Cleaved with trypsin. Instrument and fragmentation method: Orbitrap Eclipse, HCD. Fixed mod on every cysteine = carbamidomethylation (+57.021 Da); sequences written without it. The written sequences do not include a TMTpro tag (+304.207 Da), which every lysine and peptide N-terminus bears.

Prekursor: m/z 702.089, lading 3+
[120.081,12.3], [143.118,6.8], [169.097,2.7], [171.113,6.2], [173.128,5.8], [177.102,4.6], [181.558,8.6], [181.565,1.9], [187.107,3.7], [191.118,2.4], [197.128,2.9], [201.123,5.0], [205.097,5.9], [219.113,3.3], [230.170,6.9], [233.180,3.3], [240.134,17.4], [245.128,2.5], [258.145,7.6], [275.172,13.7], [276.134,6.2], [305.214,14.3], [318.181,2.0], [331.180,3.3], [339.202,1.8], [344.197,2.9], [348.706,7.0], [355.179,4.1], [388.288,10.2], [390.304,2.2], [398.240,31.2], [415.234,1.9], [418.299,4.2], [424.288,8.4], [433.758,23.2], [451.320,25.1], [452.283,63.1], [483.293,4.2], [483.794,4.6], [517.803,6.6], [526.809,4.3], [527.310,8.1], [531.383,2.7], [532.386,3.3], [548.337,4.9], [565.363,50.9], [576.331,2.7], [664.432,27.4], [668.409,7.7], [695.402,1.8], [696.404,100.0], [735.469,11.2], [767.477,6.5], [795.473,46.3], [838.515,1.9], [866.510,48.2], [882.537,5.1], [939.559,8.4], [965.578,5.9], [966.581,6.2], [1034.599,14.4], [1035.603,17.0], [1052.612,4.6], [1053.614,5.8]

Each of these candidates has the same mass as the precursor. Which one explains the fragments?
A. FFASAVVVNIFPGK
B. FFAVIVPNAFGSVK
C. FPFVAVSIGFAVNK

C, i.e. FPFVAVSIGFAVNK. Match counts for b and y ions: 2 for A, 4 for B and 12 for C.

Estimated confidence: 99%
Matched peaks:
y1 451.320
y2 565.363
y3 664.432
y4 735.469
y5 882.537
y6 939.559
b1 452.283
b3 696.404
b4 795.473
b5 866.510
b6 965.578
b7 1052.612
y2-NH3 548.337
b7-H2O 1034.599
a1 424.288
a3 668.409
a4 767.477
a5 838.515
internal VA-CO 143.118
internal VS-H2O 169.097
internal VA 171.113
internal SI-CO 173.128
internal GF-CO 177.102
internal VS 187.107
internal FA-CO 191.118
internal SI 201.123
internal GF 205.097
internal FA 219.113
internal AVS-H2O 240.134
internal PF 245.128
internal AVS 258.145
internal GFA 276.134
internal FVA 318.181
internal PFV 344.197
internal PFVA 415.234
immonium F 120.081
whole tag 305.214
b6 iso1 966.581
b7-H2O iso1 1035.603
b7 iso1 1053.614